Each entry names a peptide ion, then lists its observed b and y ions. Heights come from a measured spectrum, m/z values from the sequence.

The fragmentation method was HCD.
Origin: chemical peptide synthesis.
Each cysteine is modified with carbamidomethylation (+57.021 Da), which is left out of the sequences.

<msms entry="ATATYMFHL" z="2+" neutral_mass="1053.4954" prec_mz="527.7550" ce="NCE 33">
<msms>
  <peak moz="132.102" int="33.52" annotation="y1"/>
  <peak moz="173.092" int="54.10" annotation="b2"/>
  <peak moz="269.161" int="100.00" annotation="y2"/>
  <peak moz="416.229" int="30.10" annotation="y3"/>
  <peak moz="547.270" int="26.42" annotation="y4"/>
  <peak moz="710.333" int="46.24" annotation="y5"/>
  <peak moz="811.381" int="37.67" annotation="y6"/>
  <peak moz="882.418" int="45.21" annotation="y7"/>
</msms>
</msms>

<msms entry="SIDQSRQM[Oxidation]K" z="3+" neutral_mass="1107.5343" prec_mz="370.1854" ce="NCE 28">
<msms>
  <peak moz="147.113" int="7.43" annotation="y1"/>
  <peak moz="201.123" int="10.38" annotation="b2"/>
  <peak moz="294.148" int="3.53" annotation="y2"/>
  <peak moz="333.174" int="3.11" annotation="y5++"/>
  <peak moz="397.203" int="20.80" annotation="y6++"/>
  <peak moz="422.207" int="0.74" annotation="y3"/>
  <peak moz="454.716" int="100.00" annotation="y7++"/>
  <peak moz="511.258" int="11.73" annotation="y8++"/>
  <peak moz="578.308" int="1.99" annotation="y4"/>
  <peak moz="665.340" int="18.55" annotation="y5"/>
  <peak moz="793.398" int="2.53" annotation="y6"/>
  <peak moz="908.425" int="2.03" annotation="y7"/>
</msms>
</msms>

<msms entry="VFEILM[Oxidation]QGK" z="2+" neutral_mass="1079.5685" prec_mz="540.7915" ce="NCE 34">
<msms>
  <peak moz="147.113" int="100.00" annotation="y1"/>
  <peak moz="204.134" int="32.10" annotation="y2"/>
  <peak moz="247.144" int="77.25" annotation="b2"/>
  <peak moz="332.193" int="18.07" annotation="y3"/>
  <peak moz="376.187" int="42.11" annotation="b3"/>
  <peak moz="479.228" int="35.35" annotation="y4"/>
  <peak moz="491.257" int="29.03" annotation="y8++"/>
  <peak moz="592.312" int="63.67" annotation="y5"/>
  <peak moz="705.396" int="61.13" annotation="y6"/>
  <peak moz="834.439" int="87.11" annotation="y7"/>
  <peak moz="981.507" int="35.47" annotation="y8"/>
</msms>
</msms>

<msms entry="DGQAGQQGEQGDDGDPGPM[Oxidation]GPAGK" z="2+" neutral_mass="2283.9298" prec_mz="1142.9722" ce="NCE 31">
<msms>
  <peak moz="147.113" int="2.25" annotation="y1"/>
  <peak moz="204.134" int="3.50" annotation="y2"/>
  <peak moz="301.114" int="10.99" annotation="b3"/>
  <peak moz="372.151" int="8.18" annotation="b4"/>
  <peak moz="372.224" int="7.31" annotation="y4"/>
  <peak moz="429.173" int="7.14" annotation="b5"/>
  <peak moz="429.246" int="13.79" annotation="y5"/>
  <peak moz="557.231" int="9.31" annotation="b6"/>
  <peak moz="673.334" int="15.82" annotation="y7"/>
  <peak moz="685.290" int="6.70" annotation="b7"/>
  <peak moz="730.355" int="2.70" annotation="y8"/>
  <peak moz="742.311" int="2.83" annotation="b8"/>
  <peak moz="827.408" int="100.00" annotation="y9"/>
  <peak moz="871.354" int="5.22" annotation="b9"/>
  <peak moz="999.456" int="13.00" annotation="y11"/>
  <peak moz="1114.483" int="2.79" annotation="y12"/>
  <peak moz="1229.510" int="3.38" annotation="y13"/>
  <peak moz="1286.532" int="11.83" annotation="y14"/>
  <peak moz="1414.590" int="2.38" annotation="y15"/>
  <peak moz="1600.654" int="4.21" annotation="y17"/>
</msms>
</msms>

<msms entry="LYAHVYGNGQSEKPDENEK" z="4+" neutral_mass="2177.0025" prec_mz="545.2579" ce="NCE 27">
<msms>
  <peak moz="147.113" int="3.49" annotation="y1"/>
  <peak moz="243.129" int="1.90" annotation="b4++"/>
  <peak moz="276.155" int="0.83" annotation="y2"/>
  <peak moz="277.155" int="8.40" annotation="b2"/>
  <peak moz="292.663" int="1.53" annotation="b5++"/>
  <peak moz="348.192" int="0.56" annotation="b3"/>
  <peak moz="359.168" int="0.45" annotation="y9+++"/>
  <peak moz="366.164" int="4.01" annotation="y6++"/>
  <peak moz="374.195" int="0.95" annotation="b6++"/>
  <peak moz="390.198" int="2.64" annotation="y3"/>
  <peak moz="401.854" int="0.63" annotation="y10+++"/>
  <peak moz="430.211" int="4.22" annotation="y7++"/>
  <peak moz="458.876" int="0.76" annotation="y12+++"/>
  <peak moz="459.727" int="2.34" annotation="b8++"/>
  <peak moz="485.251" int="7.49" annotation="b4"/>
  <peak moz="488.238" int="4.66" annotation="b9++"/>
  <peak moz="494.733" int="1.68" annotation="y8++"/>
  <peak moz="519.241" int="4.57" annotation="y4"/>
  <peak moz="532.237" int="1.97" annotation="y14+++"/>
  <peak moz="538.249" int="27.69" annotation="y9++"/>
  <peak moz="552.267" int="0.73" annotation="b10++"/>
  <peak moz="565.260" int="0.84" annotation="y15+++"/>
  <peak moz="584.319" int="6.30" annotation="b5"/>
  <peak moz="595.783" int="0.54" annotation="b11++"/>
  <peak moz="602.278" int="5.05" annotation="y10++"/>
  <peak moz="610.947" int="23.73" annotation="y16+++"/>
  <peak moz="630.789" int="17.54" annotation="y11++"/>
  <peak moz="634.626" int="68.90" annotation="y17+++"/>
  <peak moz="634.959" int="69.87" annotation="b17+++"/>
  <peak moz="677.973" int="3.58" annotation="b18+++"/>
  <peak moz="687.810" int="4.71" annotation="y12++"/>
  <peak moz="688.980" int="100.00" annotation="y18+++"/>
  <peak moz="716.321" int="21.74" annotation="y13++"/>
  <peak moz="731.321" int="19.89" annotation="y6"/>
  <peak moz="747.382" int="2.87" annotation="b6"/>
  <peak moz="797.853" int="26.81" annotation="y14++"/>
  <peak moz="804.404" int="3.75" annotation="b7"/>
  <peak moz="847.387" int="16.56" annotation="y15++"/>
  <peak moz="859.416" int="2.67" annotation="y7"/>
  <peak moz="915.916" int="1.26" annotation="y16++"/>
  <peak moz="918.447" int="1.94" annotation="b8"/>
  <peak moz="975.468" int="1.59" annotation="b9"/>
  <peak moz="988.458" int="0.89" annotation="y8"/>
  <peak moz="1075.490" int="2.02" annotation="y9"/>
</msms>
</msms>

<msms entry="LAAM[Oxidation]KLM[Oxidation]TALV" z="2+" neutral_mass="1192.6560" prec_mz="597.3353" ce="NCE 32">
<msms>
  <peak moz="118.086" int="21.04" annotation="y1"/>
  <peak moz="185.128" int="100.00" annotation="b2"/>
  <peak moz="231.170" int="64.06" annotation="y2"/>
  <peak moz="256.166" int="23.56" annotation="b3"/>
  <peak moz="396.211" int="9.58" annotation="b7++"/>
  <peak moz="403.201" int="19.19" annotation="b4"/>
  <peak moz="446.735" int="45.31" annotation="b8++"/>
  <peak moz="482.254" int="32.59" annotation="b9++"/>
  <peak moz="531.296" int="12.23" annotation="b5"/>
  <peak moz="538.796" int="4.58" annotation="b10++"/>
  <peak moz="644.380" int="18.46" annotation="b6"/>
  <peak moz="791.415" int="16.41" annotation="b7"/>
  <peak moz="892.463" int="24.96" annotation="b8"/>
  <peak moz="938.505" int="7.90" annotation="y8"/>
  <peak moz="963.500" int="52.73" annotation="b9"/>
  <peak moz="1009.542" int="15.00" annotation="y9"/>
  <peak moz="1076.584" int="8.99" annotation="b10"/>
  <peak moz="1080.579" int="7.40" annotation="y10"/>
</msms>
</msms>

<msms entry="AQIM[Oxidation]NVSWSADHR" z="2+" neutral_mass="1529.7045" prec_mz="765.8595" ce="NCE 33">
<msms>
  <peak moz="175.119" int="21.23" annotation="y1"/>
  <peak moz="200.103" int="70.07" annotation="b2"/>
  <peak moz="312.178" int="100.00" annotation="y2"/>
  <peak moz="313.187" int="28.08" annotation="b3"/>
  <peak moz="427.205" int="6.63" annotation="y3"/>
  <peak moz="460.222" int="7.75" annotation="b4"/>
  <peak moz="498.242" int="7.60" annotation="y4"/>
  <peak moz="536.252" int="2.23" annotation="y9++"/>
  <peak moz="574.265" int="4.12" annotation="b5"/>
  <peak moz="585.274" int="29.22" annotation="y5"/>
  <peak moz="609.770" int="7.63" annotation="y10++"/>
  <peak moz="666.312" int="11.32" annotation="y11++"/>
  <peak moz="673.334" int="7.08" annotation="b6"/>
  <peak moz="730.341" int="1.89" annotation="y12++"/>
  <peak moz="771.353" int="22.27" annotation="y6"/>
  <peak moz="858.385" int="86.28" annotation="y7"/>
  <peak moz="957.454" int="21.91" annotation="y8"/>
  <peak moz="1071.497" int="35.99" annotation="y9"/>
  <peak moz="1218.532" int="16.13" annotation="y10"/>
  <peak moz="1219.541" int="7.69" annotation="b11"/>
  <peak moz="1331.616" int="7.15" annotation="y11"/>
</msms>
</msms>

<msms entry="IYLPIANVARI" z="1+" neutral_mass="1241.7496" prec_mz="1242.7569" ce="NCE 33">
<msms>
  <peak moz="277.155" int="6.50" annotation="b2"/>
  <peak moz="390.239" int="3.70" annotation="b3"/>
  <peak moz="853.525" int="3.97" annotation="y8"/>
  <peak moz="1111.662" int="6.35" annotation="b10"/>
  <peak moz="1129.673" int="100.00" annotation="y10"/>
</msms>
</msms>

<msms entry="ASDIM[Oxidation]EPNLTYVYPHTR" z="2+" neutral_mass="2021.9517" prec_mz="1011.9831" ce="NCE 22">
<msms>
  <peak moz="175.119" int="7.45" annotation="y1"/>
  <peak moz="274.103" int="8.15" annotation="b3"/>
  <peak moz="276.167" int="6.31" annotation="y2"/>
  <peak moz="387.187" int="6.73" annotation="b4"/>
  <peak moz="413.226" int="3.37" annotation="y3"/>
  <peak moz="510.278" int="100.00" annotation="y4"/>
  <peak moz="534.223" int="13.62" annotation="b5"/>
  <peak moz="663.265" int="40.28" annotation="b6"/>
  <peak moz="673.342" int="63.43" annotation="y5"/>
  <peak moz="680.854" int="5.92" annotation="y11++"/>
  <peak moz="772.410" int="14.59" annotation="y6"/>
  <peak moz="818.893" int="14.20" annotation="y13++"/>
  <peak moz="874.361" int="5.18" annotation="b8"/>
  <peak moz="875.435" int="18.43" annotation="y14++"/>
  <peak moz="932.949" int="8.97" annotation="y15++"/>
  <peak moz="935.473" int="22.14" annotation="y7"/>
  <peak moz="976.465" int="3.10" annotation="y16++"/>
  <peak moz="987.445" int="11.11" annotation="b9"/>
  <peak moz="1036.521" int="18.70" annotation="y8"/>
  <peak moz="1088.493" int="8.32" annotation="b10"/>
  <peak moz="1149.605" int="3.62" annotation="y9"/>
  <peak moz="1251.556" int="5.61" annotation="b11"/>
  <peak moz="1263.648" int="1.90" annotation="y10"/>
  <peak moz="1350.625" int="20.24" annotation="b12"/>
  <peak moz="1360.701" int="74.56" annotation="y11"/>
  <peak moz="1489.743" int="13.17" annotation="y12"/>
  <peak moz="1513.688" int="19.12" annotation="b13"/>
  <peak moz="1636.779" int="8.65" annotation="y13"/>
</msms>
</msms>

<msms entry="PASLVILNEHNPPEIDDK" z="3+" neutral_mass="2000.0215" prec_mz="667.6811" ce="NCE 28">
<msms>
  <peak moz="147.113" int="16.69" annotation="y1"/>
  <peak moz="169.097" int="62.94" annotation="b2"/>
  <peak moz="256.129" int="32.37" annotation="b3"/>
  <peak moz="262.140" int="38.62" annotation="y2"/>
  <peak moz="369.213" int="26.03" annotation="b4"/>
  <peak moz="377.167" int="8.95" annotation="y3"/>
  <peak moz="407.203" int="4.81" annotation="y7++"/>
  <peak moz="468.282" int="25.51" annotation="b5"/>
  <peak moz="490.251" int="9.11" annotation="y4"/>
  <peak moz="532.754" int="6.35" annotation="y9++"/>
  <peak moz="537.801" int="12.42" annotation="b10++"/>
  <peak moz="581.366" int="11.42" annotation="b6"/>
  <peak moz="594.822" int="26.42" annotation="b11++"/>
  <peak moz="597.275" int="4.42" annotation="y10++"/>
  <peak moz="654.297" int="12.95" annotation="y11++"/>
  <peak moz="694.450" int="4.47" annotation="b7"/>
  <peak moz="710.839" int="22.63" annotation="y12++"/>
  <peak moz="716.346" int="10.73" annotation="y6"/>
  <peak moz="767.381" int="54.98" annotation="y13++"/>
  <peak moz="813.399" int="65.43" annotation="y7"/>
  <peak moz="816.915" int="56.98" annotation="y14++"/>
  <peak moz="870.452" int="8.51" annotation="b16++"/>
  <peak moz="873.457" int="20.50" annotation="y15++"/>
  <peak moz="916.973" int="100.00" annotation="y16++"/>
  <peak moz="927.442" int="14.99" annotation="y8"/>
  <peak moz="937.535" int="4.06" annotation="b9"/>
  <peak moz="952.492" int="45.43" annotation="y17++"/>
  <peak moz="1064.501" int="5.24" annotation="y9"/>
  <peak moz="1074.594" int="3.35" annotation="b10"/>
  <peak moz="1307.586" int="5.27" annotation="y11"/>
  <peak moz="1420.670" int="4.52" annotation="y12"/>
</msms>
</msms>

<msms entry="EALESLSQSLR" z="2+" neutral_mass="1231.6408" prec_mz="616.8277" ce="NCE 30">
<msms>
  <peak moz="175.119" int="7.14" annotation="y1"/>
  <peak moz="201.087" int="37.92" annotation="b2"/>
  <peak moz="288.203" int="3.68" annotation="y2"/>
  <peak moz="314.171" int="12.34" annotation="b3"/>
  <peak moz="352.208" int="0.49" annotation="y6++"/>
  <peak moz="375.235" int="13.01" annotation="y3"/>
  <peak moz="443.214" int="3.50" annotation="b4"/>
  <peak moz="460.246" int="0.54" annotation="y8++"/>
  <peak moz="503.294" int="12.40" annotation="y4"/>
  <peak moz="516.788" int="3.34" annotation="y9++"/>
  <peak moz="530.246" int="1.89" annotation="b5"/>
  <peak moz="590.326" int="68.02" annotation="y5"/>
  <peak moz="643.330" int="0.54" annotation="b6"/>
  <peak moz="703.410" int="32.71" annotation="y6"/>
  <peak moz="790.442" int="100.00" annotation="y7"/>
  <peak moz="919.484" int="63.67" annotation="y8"/>
  <peak moz="1032.568" int="20.97" annotation="y9"/>
  <peak moz="1103.605" int="1.56" annotation="y10"/>
</msms>
</msms>